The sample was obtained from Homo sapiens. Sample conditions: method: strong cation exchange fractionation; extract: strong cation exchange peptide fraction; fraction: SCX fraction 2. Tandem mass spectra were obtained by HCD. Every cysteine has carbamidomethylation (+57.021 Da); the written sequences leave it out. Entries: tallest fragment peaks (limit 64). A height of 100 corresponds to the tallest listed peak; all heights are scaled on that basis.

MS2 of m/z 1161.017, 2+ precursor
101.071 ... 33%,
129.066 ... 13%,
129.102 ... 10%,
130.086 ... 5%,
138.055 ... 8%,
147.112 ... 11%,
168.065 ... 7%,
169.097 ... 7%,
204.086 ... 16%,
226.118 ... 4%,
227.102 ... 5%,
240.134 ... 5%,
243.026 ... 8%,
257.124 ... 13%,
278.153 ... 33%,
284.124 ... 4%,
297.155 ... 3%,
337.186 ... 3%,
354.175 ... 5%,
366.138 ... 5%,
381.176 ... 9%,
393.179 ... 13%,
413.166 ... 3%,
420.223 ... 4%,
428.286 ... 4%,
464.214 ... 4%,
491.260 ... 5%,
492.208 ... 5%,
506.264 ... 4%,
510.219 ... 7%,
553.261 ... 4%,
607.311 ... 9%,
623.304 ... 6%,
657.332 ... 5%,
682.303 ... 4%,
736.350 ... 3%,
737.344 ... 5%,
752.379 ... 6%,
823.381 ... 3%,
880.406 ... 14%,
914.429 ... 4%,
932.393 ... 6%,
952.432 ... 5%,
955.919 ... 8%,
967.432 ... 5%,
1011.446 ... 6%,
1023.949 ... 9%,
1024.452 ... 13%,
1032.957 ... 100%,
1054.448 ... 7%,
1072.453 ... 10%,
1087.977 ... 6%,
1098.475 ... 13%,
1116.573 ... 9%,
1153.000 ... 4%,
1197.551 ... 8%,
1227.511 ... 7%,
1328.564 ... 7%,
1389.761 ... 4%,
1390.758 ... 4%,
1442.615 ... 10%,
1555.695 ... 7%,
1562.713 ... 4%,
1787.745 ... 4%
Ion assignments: y1 at 147.112, y2 at 278.153, y3 at 393.179, y4 at 506.264, y5 at 607.311, y6 at 736.350, y7 at 823.381, y8 at 880.406, y9 at 1011.446, y10 at 1098.475, y11 at 1227.511, y12 at 1328.564, y13 at 1442.615, y14 at 1555.695, y17++ at 955.919, y19++ at 1032.957, b2 at 129.066, b3 at 257.124, b4 at 354.175, y1-H2O at 129.102, y1-NH3 at 130.086, y19-H2O++ at 1023.949, y19-NH3++ at 1024.452, y20-H2O++ at 1087.977, a2 at 101.071, QP internal at 226.118, PE internal at 227.102, GPE internal at 284.124, AQP internal at 297.155, PGPE internal at 381.176, GPEE internal at 413.166, PGPEE internal at 510.219, PGPEEL internal at 623.304
Putative peptide: GAQPGPEELNTESMGSETLDMK - very strong, 99%
Theoretical neutral mass: 2320.0199 Da | Bonds covered: 18 of 21 | Measured neutral mass: 2320.019 Da | Residues whose order the peaks leave open: G1-A2, P6-E8